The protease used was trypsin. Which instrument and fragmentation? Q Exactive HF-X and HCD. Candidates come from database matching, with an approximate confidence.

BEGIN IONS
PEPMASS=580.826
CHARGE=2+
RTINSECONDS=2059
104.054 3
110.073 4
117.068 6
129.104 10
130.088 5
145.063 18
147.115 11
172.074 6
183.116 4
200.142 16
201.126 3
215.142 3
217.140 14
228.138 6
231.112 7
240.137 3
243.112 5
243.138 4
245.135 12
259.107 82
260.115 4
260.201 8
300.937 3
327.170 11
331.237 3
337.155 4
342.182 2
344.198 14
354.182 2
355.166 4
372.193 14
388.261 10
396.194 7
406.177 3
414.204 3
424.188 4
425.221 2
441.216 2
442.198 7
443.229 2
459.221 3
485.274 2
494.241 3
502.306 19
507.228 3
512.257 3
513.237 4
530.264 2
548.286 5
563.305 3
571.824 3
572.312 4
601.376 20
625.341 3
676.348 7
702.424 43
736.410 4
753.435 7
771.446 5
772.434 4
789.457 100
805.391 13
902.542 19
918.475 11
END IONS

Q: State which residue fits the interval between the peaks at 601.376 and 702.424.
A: A gap of 101.048 fits threonine (T), residue mass 101.048.

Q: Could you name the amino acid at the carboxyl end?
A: K, lysine.

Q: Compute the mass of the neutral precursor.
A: Take the m/z, subtract 1.00728, multiply what remains by 2, and you get 1159.637 Da.

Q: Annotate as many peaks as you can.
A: 117.068 a2 | 129.104 y1-H2O | 130.088 y1-NH3 | 145.063 b2 | 147.115 y1 | 172.074 int GN | 183.116 int LS-H2O | 200.142 int NL-CO | 201.126 int LS | 228.138 int NL | 231.112 a3 | 243.112 int NGA | 259.107 b3 | 260.201 y2 | 331.237 y3 | 342.182 int VNGA | 344.198 a4 | 354.182 b4-H2O | 355.166 b4-NH3 | 372.193 b4 | 388.261 y4 | 441.216 b5-H2O | 442.198 b5-NH3 | 459.221 b5 | 485.274 y5-NH3 | 502.306 y5 | 571.824 prec-H2O++ | 572.312 prec-NH3++ | 601.376 y6 | 702.424 y7 | 771.446 y8-H2O | 772.434 y8-NH3 | 789.457 y8 | 902.542 y9

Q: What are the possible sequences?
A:
1. SGNLSTVNGAIK [confident, 99%]
Probable second peptide in the scan: MLIEQANTSR, 2+, precursor 581.81. Ions: 245.135 b2 | 548.286 y5 | 676.348 y6 | 805.391 y7 | 918.475 y8